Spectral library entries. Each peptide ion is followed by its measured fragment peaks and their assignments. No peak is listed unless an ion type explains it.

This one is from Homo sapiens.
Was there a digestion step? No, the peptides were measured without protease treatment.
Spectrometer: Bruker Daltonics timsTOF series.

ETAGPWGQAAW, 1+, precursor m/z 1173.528
328.15 6 <internal GQAA>, 341.15 6 <internal GPW>, 469.21 16 <internal PWGQ>, 475.23 5 <y4>, 532.24 6 <y5>, 540.25 9 <internal PWGQA>, 611.29 12 <internal PWGQAA>, 614.29 12 <a6>, 624.27 43 <b6-H2O>, 642.28 27 <b6>,
671.31 4 <a7>, 681.29 29 <b7-H2O>, 699.31 30 <b7>, 798.35 11 <y7-NH3>, 809.35 34 <b8-H2O>, 815.38 45 <y7>, 827.36 65 <b8>, 870.41 11 <a9>, 872.40 60 <y8>, 880.39 59 <b9-H2O>,
898.40 70 <b9>, 941.43 10 <a10>, 943.44 28 <y9>, 951.43 34 <b10-H2O>, 952.42 6 <b10-H2O iso1>, 969.44 100 <b10>, 1155.51 20 <precursor-H2O>
Assignment confidence: confident, 99%